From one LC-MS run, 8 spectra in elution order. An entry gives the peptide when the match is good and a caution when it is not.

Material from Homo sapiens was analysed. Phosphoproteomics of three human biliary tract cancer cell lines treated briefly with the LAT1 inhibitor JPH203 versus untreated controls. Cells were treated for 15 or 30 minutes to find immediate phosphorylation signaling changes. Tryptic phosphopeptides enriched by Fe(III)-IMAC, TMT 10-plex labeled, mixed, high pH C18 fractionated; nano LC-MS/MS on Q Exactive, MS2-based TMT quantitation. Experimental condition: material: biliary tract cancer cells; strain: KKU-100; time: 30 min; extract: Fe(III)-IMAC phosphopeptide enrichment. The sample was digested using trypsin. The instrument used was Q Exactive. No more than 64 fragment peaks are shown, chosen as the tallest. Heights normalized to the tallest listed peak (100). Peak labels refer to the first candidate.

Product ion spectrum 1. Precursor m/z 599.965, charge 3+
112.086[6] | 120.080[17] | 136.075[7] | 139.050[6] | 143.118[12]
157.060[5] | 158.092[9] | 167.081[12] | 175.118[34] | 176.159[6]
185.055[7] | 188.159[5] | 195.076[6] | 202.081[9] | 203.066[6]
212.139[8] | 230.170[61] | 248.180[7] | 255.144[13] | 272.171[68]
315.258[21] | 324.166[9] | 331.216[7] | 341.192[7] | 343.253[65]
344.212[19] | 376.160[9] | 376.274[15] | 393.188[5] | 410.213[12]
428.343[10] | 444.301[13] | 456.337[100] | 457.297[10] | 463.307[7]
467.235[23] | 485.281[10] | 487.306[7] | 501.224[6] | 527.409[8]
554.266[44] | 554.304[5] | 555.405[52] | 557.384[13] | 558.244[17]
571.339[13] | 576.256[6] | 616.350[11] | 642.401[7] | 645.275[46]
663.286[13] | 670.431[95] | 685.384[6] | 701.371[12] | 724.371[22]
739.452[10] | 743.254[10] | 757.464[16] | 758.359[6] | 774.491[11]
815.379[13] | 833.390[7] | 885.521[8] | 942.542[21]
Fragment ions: [(175.12, "y1 +R"), (272.17, "y2 +P"), (743.25, "y6"), (343.25, "b1 +[+229.1629]-L"), (456.34, "b2 +L"), (555.41, "b3 +V"), (670.43, "b4 +D"), (757.46, "b5 +S"), (885.52, "b6 +Q"), (942.54, "b7 +G"), (158.09, "y1-NH3"), (255.14, "y2-NH3"), (341.19, "y3-H3PO4"), (501.22, "y4-H3PO4"), (558.24, "y5-H3PO4"), (645.28, "y6-H3PO4"), (758.36, "y7-H3PO4"), (815.38, "y8-H3PO4"), (739.45, "b5-H2O"), (315.26, "a1"), (428.34, "a2"), (527.41, "a3"), (185.06, "internal-DS-H2O"), (203.07, "internal-DS"), (112.09, "R-NH3 immonium"), (230.17, "whole tag")]
First choice: [+229.1629]-LLVDSQGLSGC[+57.0215]S[+79.9663]PR
ID confidence: 0.99
Alternatives: none close
Molecular formula: C69[13C]4H126N20[15N]O27PS
Intensity explained: 63%
Bonds covered: 10 of 13
Organism: Homo sapiens

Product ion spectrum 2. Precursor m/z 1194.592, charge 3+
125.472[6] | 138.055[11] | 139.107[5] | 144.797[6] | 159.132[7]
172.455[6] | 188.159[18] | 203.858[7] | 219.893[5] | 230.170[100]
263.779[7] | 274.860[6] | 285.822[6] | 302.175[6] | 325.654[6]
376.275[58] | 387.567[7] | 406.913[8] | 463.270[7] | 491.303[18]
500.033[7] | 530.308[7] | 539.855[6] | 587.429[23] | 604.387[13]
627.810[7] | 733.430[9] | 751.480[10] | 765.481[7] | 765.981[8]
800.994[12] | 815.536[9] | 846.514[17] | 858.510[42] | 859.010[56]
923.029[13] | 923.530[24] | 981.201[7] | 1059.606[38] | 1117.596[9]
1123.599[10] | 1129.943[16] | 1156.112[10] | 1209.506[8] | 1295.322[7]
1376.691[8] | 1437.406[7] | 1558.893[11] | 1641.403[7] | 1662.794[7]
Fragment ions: [(376.28, "y1 +K[+229.1629]"), (491.30, "y2 +D"), (604.39, "y3 +I"), (733.43, "y4 +E"), (846.51, "y5 +L"), (587.43, "b1 +[+229.1629]-K[+229.1629]"), (815.54, "b3 +VE"), (1059.61, "b5 +ED"), (530.31, "b5^2"), (765.48, "b7^2 +LK[+229.1629]"), (800.99, "b8^2 +A"), (858.51, "b9^2 +D"), (923.03, "b10^2 +E"), (230.17, "whole tag"), (765.98, "b7^2 M+1"), (859.01, "b9^2 M+1"), (923.53, "b10^2 M+1")]
First choice: [+229.1629]-K[+229.1629]VEEDLK[+229.1629]ADEPSS[+79.9663]EES[+79.9663]DLEIDK[+229.1629]
ID confidence: 0.45
Alternatives: [+229.1629]-K[+229.1629]VEEDLK[+229.1629]ADEPS[+79.9663]SEES[+79.9663]DLEIDK[+229.1629], probability 0.35; [+229.1629]-K[+229.1629]VEEDLK[+229.1629]ADEPS[+79.9663]S[+79.9663]EESDLEIDK[+229.1629], probability 0.20

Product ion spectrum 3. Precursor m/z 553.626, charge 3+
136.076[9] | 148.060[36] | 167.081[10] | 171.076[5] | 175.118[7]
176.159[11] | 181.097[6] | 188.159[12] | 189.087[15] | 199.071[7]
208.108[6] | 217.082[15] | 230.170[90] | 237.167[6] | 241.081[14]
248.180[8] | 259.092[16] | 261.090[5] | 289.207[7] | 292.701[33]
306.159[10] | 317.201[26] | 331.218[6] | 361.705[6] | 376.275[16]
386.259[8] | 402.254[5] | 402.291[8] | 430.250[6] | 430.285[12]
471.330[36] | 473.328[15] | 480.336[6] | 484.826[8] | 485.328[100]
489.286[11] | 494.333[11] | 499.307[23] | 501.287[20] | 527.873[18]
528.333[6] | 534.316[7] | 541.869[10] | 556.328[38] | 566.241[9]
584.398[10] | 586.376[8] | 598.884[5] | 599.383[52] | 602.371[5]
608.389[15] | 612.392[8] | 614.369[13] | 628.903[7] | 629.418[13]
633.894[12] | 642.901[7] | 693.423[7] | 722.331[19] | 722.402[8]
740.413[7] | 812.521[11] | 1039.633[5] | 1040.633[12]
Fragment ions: [(148.06, "y1 +E"), (317.20, "b1 +[+229.1629]-S"), (430.29, "b2 +I"), (534.32, "b5^2 +S[+79.9663]LK[+229.1629]"), (259.09, "y2-H2O"), (499.31, "b3-H3PO4"), (612.39, "b4-H3PO4"), (485.33, "b5-H3PO4^2"), (541.87, "b6-H3PO4^2"), (599.38, "b7-H3PO4^2"), (642.90, "b8-H3PO4^2"), (289.21, "a1"), (402.29, "a2"), (586.38, "internal-K[+229.1629]LD"), (230.17, "whole tag")]
First choice: [+229.1629]-SIS[+79.9663]LK[+229.1629]LDSEE
ID confidence: 0.99
Alternatives: none close
Molecular formula: C63[13C]8H122N13[15N]2O27P
Intensity explained: 43%
Bonds covered: 4 of 9
Organism: Homo sapiens

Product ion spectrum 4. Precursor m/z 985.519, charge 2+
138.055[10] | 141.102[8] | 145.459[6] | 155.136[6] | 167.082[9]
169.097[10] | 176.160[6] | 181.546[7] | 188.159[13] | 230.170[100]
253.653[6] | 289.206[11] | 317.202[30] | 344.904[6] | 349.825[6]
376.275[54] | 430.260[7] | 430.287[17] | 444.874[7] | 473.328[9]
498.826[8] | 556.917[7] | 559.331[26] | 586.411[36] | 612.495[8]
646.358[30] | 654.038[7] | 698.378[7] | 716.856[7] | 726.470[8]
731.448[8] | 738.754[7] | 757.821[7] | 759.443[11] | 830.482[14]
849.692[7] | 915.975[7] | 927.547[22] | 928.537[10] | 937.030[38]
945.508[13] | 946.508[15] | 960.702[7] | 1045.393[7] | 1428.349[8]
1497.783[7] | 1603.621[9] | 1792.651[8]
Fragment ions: [(376.28, "y1 +K[+229.1629]"), (586.41, "y3 +PI"), (317.20, "b1 +[+229.1629]-S"), (430.29, "b2 +L"), (559.33, "b3 +E"), (646.36, "b4 +S"), (759.44, "b5 +L"), (830.48, "b6 +A"), (945.51, "b7 +D"), (726.47, "y5-H3PO4"), (927.55, "y8-H3PO4"), (289.21, "a1"), (731.45, "a5"), (230.17, "whole tag"), (946.51, "b7 M+1")]
First choice: [+229.1629]-SLESLADGGSAS[+79.9663]PIK[+229.1629]
ID confidence: 0.90
Alternatives: [+229.1629]-SLESLADGGS[+79.9663]ASPIK[+229.1629], probability 0.05
Molecular formula: C76[13C]8H143N18[15N]2O31P
Intensity explained: 58%
Bonds covered: 9 of 14
Organism: Homo sapiens

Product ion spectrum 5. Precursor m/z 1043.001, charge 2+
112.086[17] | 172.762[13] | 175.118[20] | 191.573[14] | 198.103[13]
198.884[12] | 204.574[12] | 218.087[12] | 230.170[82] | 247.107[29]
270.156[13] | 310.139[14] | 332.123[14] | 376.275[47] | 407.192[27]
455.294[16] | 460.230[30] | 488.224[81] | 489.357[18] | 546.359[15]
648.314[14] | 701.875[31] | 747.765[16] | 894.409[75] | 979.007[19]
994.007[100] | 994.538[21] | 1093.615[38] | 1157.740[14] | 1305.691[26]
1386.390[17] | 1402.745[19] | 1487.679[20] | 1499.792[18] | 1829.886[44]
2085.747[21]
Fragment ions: [(376.28, "y1 +K[+229.1629]"), (489.36, "y2 +L"), (994.54, "y7"), (1093.62, "y8 +V"), (1305.69, "y10 +PD"), (1402.75, "y11 +P"), (701.88, "y11^2"), (1499.79, "y12 +P"), (332.12, "b3-H3PO4"), (488.22, "b4-H3PO4"), (894.41, "b8-H3PO4"), (994.01, "p-H3PO4^2"), (310.14, "internal-PPD"), (407.19, "internal-PPPD"), (112.09, "R-NH3 immonium"), (230.17, "whole tag")]
First choice: [+42.0106]-S[+79.9663]YGRPPPDVEGMTSLK[+229.1629]
ID confidence: 0.99
Alternatives: none close
Molecular formula: C85[13C]4H143N21[15N]O31PS
Intensity explained: 63%
Bonds covered: 7 of 15
Organism: Homo sapiens

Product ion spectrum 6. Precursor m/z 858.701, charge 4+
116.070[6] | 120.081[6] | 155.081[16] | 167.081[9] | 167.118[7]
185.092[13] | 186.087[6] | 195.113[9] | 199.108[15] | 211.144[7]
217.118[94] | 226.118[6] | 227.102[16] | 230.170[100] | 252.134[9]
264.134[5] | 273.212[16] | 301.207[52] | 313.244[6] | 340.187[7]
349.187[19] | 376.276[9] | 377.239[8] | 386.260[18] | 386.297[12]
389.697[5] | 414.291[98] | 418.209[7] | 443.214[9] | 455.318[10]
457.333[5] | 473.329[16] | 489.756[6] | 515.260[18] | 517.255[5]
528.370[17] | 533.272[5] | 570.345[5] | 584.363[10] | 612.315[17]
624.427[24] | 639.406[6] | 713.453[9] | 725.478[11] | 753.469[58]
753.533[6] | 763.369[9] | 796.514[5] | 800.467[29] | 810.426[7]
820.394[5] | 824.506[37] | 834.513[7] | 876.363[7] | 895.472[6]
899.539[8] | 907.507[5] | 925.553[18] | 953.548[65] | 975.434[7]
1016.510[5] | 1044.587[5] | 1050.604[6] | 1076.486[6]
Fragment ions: [(217.12, "y2 +PT"), (443.21, "y4 +PE"), (800.47, "y5 +K[+229.1629]"), (899.54, "y6 +V"), (301.21, "b1 +[+229.1629]-A"), (414.29, "b2 +L"), (624.43, "b4 +PL"), (753.47, "b5 +E"), (824.51, "b6 +A"), (953.55, "b7 +E"), (1050.60, "b8 +P"), (199.11, "y2-H2O"), (273.21, "a1"), (386.30, "a2"), (725.48, "a5"), (796.51, "a6"), (925.55, "a7"), (155.08, "internal-PG"), (167.08, "internal-PS-H2O"), (167.12, "internal-PP-CO"), (185.09, "internal-PS"), (186.09, "internal-GQ"), (195.11, "internal-PP"), (211.14, "internal-LP"), (227.10, "internal-EP"), (252.13, "internal-PPG"), (340.19, "internal-PLE"), (349.19, "internal-PPPG"), (455.32, "internal-K[+229.1629]P"), (457.33, "internal-VK[+229.1629]"), (528.37, "internal-AVK[+229.1629]"), (584.36, "internal-K[+229.1629]PE"), (230.17, "whole tag")]
First choice: [+229.1629]-ALPLEAEPPPGPPS[+79.9663]PSVTTEGQAVK[+229.1629]PEPT
ID confidence: 0.55
Alternatives: [+229.1629]-ALPLEAEPPPGPPSPS[+79.9663]VTTEGQAVK[+229.1629]PEPT, probability 0.15; [+229.1629]-ALPLEAEPPPGPPSPSVT[+79.9663]TEGQAVK[+229.1629]PEPT, probability 0.10; [+229.1629]-ALPLEAEPPPGPPSPSVTT[+79.9663]EGQAVK[+229.1629]PEPT, probability 0.10
Organism: Homo sapiens

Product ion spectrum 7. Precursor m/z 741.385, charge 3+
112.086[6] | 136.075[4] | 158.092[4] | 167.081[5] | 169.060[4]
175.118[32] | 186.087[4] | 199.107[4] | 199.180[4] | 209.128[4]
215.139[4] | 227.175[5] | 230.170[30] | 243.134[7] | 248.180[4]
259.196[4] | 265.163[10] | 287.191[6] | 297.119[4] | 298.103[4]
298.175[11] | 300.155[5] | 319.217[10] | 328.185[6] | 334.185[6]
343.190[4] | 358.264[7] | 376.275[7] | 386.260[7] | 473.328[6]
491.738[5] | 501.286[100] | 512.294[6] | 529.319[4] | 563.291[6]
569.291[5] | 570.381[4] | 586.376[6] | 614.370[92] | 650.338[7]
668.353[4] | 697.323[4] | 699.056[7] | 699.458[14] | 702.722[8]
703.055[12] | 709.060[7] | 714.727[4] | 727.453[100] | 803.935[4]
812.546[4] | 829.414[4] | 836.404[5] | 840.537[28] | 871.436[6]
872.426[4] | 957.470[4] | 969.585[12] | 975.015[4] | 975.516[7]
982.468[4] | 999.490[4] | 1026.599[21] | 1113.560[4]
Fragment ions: [(175.12, "y1 +R"), (529.32, "y4 +PTR"), (265.16, "y4^2"), (287.19, "b1 +[+229.1629]-G"), (386.26, "b2 +V"), (501.29, "b3 +D"), (614.37, "b4 +L"), (727.45, "b5 +L"), (840.54, "b6 +L"), (969.59, "b7 +E"), (1026.60, "b8 +G"), (158.09, "y1-NH3"), (512.29, "y4-NH3"), (343.19, "y6-H3PO4^2"), (871.44, "y8-H3PO4"), (999.49, "y9-H3PO4"), (259.20, "a1"), (358.26, "a2"), (586.38, "a4"), (699.46, "a5"), (812.55, "a6"), (186.09, "internal-QG"), (199.11, "internal-PT"), (199.18, "internal-LL-CO"), (215.14, "internal-LE-CO"), (227.18, "internal-LL"), (243.13, "internal-LE"), (300.16, "internal-LEG"), (328.19, "internal-VDL"), (112.09, "R-NH3 immonium"), (230.17, "whole tag")]
First choice: [+229.1629]-GVDLLLEGVQGESS[+79.9663]PTRR
ID confidence: 0.85
Alternatives: [+229.1629]-GVDLLLEGVQGES[+79.9663]SPTRR, probability 0.10
Molecular formula: C88[13C]4H158N26[15N]O34P
Intensity explained: 75%
Bonds covered: 10 of 17
Organism: Homo sapiens

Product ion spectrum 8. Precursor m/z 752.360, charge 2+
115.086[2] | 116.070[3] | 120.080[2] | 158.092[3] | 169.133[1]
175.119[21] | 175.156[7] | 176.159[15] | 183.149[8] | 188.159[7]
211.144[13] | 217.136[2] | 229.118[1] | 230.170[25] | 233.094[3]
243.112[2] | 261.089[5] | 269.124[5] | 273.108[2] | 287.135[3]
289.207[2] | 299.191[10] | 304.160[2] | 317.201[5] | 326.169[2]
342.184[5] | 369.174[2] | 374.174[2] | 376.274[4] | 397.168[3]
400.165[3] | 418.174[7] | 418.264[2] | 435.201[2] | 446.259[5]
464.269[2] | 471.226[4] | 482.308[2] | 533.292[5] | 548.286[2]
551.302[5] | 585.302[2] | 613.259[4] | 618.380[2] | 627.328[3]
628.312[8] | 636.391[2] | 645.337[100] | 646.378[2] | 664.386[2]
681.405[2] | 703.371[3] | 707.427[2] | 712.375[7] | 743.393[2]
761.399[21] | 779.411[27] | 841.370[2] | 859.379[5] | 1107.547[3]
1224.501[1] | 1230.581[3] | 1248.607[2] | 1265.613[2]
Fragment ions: [(175.12, "y1 +R"), (304.16, "y2 +E"), (435.20, "y3 +M"), (548.29, "y4 +L"), (645.34, "y5 +P"), (1107.55, "y9"), (397.17, "b1 +[+229.1629]-S[+79.9663]"), (859.38, "b5"), (158.09, "y1-NH3"), (287.14, "y2-NH3"), (418.17, "y3-NH3"), (627.33, "y5-H2O"), (628.31, "y5-NH3"), (446.26, "b2-H3PO4"), (533.29, "b3-H3PO4"), (613.26, "b3-H2O"), (646.38, "b4-H3PO4"), (761.40, "b5-H3PO4"), (841.37, "b5-H2O"), (369.17, "a1"), (703.37, "p-H3PO4^2"), (183.15, "internal-PL-CO"), (211.14, "internal-PL"), (229.12, "internal-LD"), (233.09, "internal-ME-CO"), (261.09, "internal-ME"), (326.17, "internal-LDP"), (342.18, "internal-PLM"), (374.17, "internal-LME"), (471.23, "internal-PLME"), (120.08, "F immonium"), (230.17, "whole tag")]
First choice: [+229.1629]-S[+79.9663]FSLDPLMER
ID confidence: 0.85
Alternatives: [+229.1629]-SFS[+79.9663]LDPLMER, probability 0.15
Molecular formula: C60[13C]4H104N14[15N]O22PS
Intensity explained: 67%
Bonds covered: 6 of 9
Organism: Homo sapiens